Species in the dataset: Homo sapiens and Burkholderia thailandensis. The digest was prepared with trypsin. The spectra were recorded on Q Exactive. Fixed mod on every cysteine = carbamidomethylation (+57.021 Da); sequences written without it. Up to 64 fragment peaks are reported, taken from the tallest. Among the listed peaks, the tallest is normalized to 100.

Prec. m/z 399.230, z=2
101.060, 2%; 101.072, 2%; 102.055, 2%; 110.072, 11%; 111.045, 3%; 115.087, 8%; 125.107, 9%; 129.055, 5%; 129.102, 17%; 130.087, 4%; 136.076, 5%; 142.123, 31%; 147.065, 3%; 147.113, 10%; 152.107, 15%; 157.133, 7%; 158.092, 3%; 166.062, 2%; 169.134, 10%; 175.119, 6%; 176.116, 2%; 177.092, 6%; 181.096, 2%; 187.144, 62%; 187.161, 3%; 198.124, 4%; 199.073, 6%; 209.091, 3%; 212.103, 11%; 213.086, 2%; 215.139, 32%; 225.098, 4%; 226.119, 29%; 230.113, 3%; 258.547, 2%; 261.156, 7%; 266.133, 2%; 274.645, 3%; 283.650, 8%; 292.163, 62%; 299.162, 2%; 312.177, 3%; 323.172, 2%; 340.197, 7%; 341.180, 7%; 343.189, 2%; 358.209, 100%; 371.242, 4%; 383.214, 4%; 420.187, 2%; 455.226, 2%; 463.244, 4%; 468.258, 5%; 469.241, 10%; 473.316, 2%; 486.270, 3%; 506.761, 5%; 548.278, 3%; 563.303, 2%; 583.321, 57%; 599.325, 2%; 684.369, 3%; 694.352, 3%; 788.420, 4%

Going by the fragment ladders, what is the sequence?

Precursor m/z = 399.230, charge = 2+, neutral mass = 796.445 Da.

Starting from water plus a proton (19.018), the y series reads from the C-terminus:
y1 147.113: +128.095 = K
y2 261.156: +114.043 = N
y3 358.209: +97.053 = P
y4 486.270: +128.061 = Q
y5 583.321: +97.051 = P
y6 684.369: +101.048 = T
Subtract the last y ion from the whole peptide (MH+): 113.08 = L/I

The matched peptide reads LTPQPNK and has a calculated mass of 796.444 Da. Caveat: nothing in these steps tells L from I.

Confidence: confident
Ions assigned:
101.072 imm. Q
129.102 y1-H2O
130.087 y1-NH3
147.113 y1
187.144 a2
198.124 internal PQ-CO
212.103 internal PN
215.139 b2
226.119 internal PQ
261.156 y2
283.650 y5-NH3 2+
292.163 y5 2+
323.172 internal PQP
340.197 y3-H2O
341.180 y3-NH3
358.209 y3
468.258 y4-H2O
469.241 y4-NH3
486.270 y4
583.321 y5
684.369 y6